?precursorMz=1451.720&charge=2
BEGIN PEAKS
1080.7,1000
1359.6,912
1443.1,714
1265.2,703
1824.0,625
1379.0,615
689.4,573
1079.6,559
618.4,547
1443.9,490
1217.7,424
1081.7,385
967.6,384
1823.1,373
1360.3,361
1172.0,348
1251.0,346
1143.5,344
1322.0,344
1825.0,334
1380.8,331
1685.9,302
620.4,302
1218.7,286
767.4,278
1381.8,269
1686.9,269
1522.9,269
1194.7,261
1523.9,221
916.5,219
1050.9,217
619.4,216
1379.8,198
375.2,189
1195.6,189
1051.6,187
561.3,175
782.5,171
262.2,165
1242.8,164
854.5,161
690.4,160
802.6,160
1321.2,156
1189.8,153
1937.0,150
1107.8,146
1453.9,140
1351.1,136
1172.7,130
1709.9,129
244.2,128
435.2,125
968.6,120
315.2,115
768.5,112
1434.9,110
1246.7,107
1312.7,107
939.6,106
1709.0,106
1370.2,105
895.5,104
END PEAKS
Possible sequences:
- GKPEAHFSLIHYAGTVDYNIAGWLDK (confidence 0.90)
Calculated monoisotopic mass: 2901.4450 Da | Matched intensity: 73% | Bond coverage: 18 of 25 | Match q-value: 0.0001 | Organism: Homo sapiens | Order taken from the database: G1-K2, P3-H6, A13-V16
Ion assignments:
- y2 +DK, 262.2
- y3 +L, 375.2
- y4 +W, 561.3
- y5 +G, 618.4
- y6 +A, 689.4
- y7 +I, 802.6
- y8 +N, 916.5
- y9 +Y, 1079.6
- y10 +D, 1194.7
- y14, 1522.9
- y15 +Y, 1685.9
- y16 +H, 1823.1
- y24 2+, 1359.6
- b6, 620.4
- b7 +F, 767.4
- b8 +S, 854.5
- b9 +L, 967.6
- b10 +I, 1080.7
- b11 +H, 1217.7
- b12 +Y, 1380.8
- b16, 1709.0
- b17 +D, 1824.0
- b20 2+ +YNI, 1107.8
- b22 2+ +AG, 1172.0
- b25 2+ +WLD, 1379.0
- y2-H2O, 244.2
- a9, 939.6
- a11, 1189.8
- b13-NH3 or y13-NH3, 1434.9
- p-H2O 2+, 1443.1
- y5 M+1, 619.4
- y6 M+1, 690.4
- b7 M+1, 768.5
- b9 M+1, 968.6
- b10 M+1, 1081.7
- y10 M+1, 1195.6
- b11 M+1, 1218.7
- b12 M+1, 1381.8
- y14 M+1, 1523.9
- y15 M+1, 1686.9
- b16 M+1, 1709.9
- b17 M+1, 1825.0

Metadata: Source species: Homo sapiens. Cryosections lysed in SDS buffer with sonication, reduced (TCEP), alkylated (IAA), S-Trap trypsin digestion; nano-LC C18 120 min gradient, DIA acquisition on Orbitrap with iRT standards; MaxQuant library-based LFQ. Conditions of this sample: material: skeletal muscle biopsy; clinical group: healthy (no neuromuscular disorder); extract: whole tissue protein lysate, tryptic digest. Peptides were produced with trypsin as the protease. These are HCD spectra acquired on Orbitrap Fusion Lumos. Low-resolution MS/MS; allow 0.5 m/z on fragment masses.